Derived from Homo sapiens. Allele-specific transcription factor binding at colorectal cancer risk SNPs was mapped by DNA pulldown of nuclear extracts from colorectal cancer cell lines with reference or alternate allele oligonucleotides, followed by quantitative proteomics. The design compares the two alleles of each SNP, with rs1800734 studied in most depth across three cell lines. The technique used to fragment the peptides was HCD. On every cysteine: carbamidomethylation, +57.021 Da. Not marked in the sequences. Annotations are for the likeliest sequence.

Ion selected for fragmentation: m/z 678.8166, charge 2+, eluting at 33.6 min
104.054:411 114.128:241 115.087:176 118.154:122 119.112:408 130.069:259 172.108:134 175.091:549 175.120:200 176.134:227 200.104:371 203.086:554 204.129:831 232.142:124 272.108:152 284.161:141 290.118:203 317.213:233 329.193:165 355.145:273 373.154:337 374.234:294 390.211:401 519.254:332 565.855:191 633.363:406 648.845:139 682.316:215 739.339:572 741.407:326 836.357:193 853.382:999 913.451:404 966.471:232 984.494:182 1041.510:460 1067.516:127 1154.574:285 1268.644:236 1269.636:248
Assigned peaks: 175.120 = y1 +R, 232.142 = y2 +G, 390.211 = y4 +GT, 519.254 = y5 +E, 682.316 = y6 +Y, 739.339 = y7 +G, 853.382 = y8 +N, 966.471 = y9 +I, 1067.516 = y10 +T, 203.086 = b2 +MA, 290.118 = b3 +S, 836.357 = y8-17, 272.108 = b3-18, 373.154 = b4-18, 175.091 = a2, 104.054 = immonium M
Peptide: MASTINGYEGTGR
Reliability: 99%
Modified residues: none
Monoisotopic mass: 1355.6140 Da
Error: +3.4 ppm
Cleavages seen: 10 of 12
Precursor neutral mass: 1355.619 Da